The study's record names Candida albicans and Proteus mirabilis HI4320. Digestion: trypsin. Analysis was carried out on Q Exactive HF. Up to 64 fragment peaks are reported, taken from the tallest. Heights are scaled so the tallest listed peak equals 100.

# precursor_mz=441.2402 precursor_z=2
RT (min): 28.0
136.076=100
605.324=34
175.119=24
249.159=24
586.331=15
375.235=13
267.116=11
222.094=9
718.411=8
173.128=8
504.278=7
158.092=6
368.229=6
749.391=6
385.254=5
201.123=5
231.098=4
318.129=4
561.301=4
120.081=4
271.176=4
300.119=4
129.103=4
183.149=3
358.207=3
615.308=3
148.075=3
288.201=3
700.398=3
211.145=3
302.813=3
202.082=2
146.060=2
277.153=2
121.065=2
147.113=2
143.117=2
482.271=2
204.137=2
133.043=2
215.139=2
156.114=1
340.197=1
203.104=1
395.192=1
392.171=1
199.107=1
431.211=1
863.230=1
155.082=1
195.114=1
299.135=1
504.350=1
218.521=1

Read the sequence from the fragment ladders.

Taking the precursor at m/z 441.2402 with its charge of 2+, we get a neutral mass of 880.466 Da.

y series, C-terminal end first, starting from the mass of water plus a proton (19.018):
y1 175.119: +156.101 = R
y2 288.201: +113.082 = L/I
y3 375.235: +87.034 = S
y4 504.278: +129.043 = E
y5 605.324: +101.046 = T
y6 718.411: +113.087 = L/I
Interval from the last y ion to the full peptide (MH+): 163.06 = Y

The peptide that matches is YLTESIR, with a calculated mass of 880.465 Da. The masses do not tell L from I, so that choice is not read from the ladders.

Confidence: 99%
Fragment matches:
ion	m/z
imm. Y	136.076
y1-NH3	158.092
int SI-CO	173.128
y1	175.119
int SI	201.123
int TE-CO	203.104
int LT	215.139
int TE	231.098
a2	249.159
y2-NH3	271.176
b2	277.153
y2	288.201
int TES-H2O	300.119
int TES	318.129
y3-NH3	358.207
y3	375.235
int LTES	431.211
y4	504.278
y5	605.324
y6-H2O	700.398
y6	718.411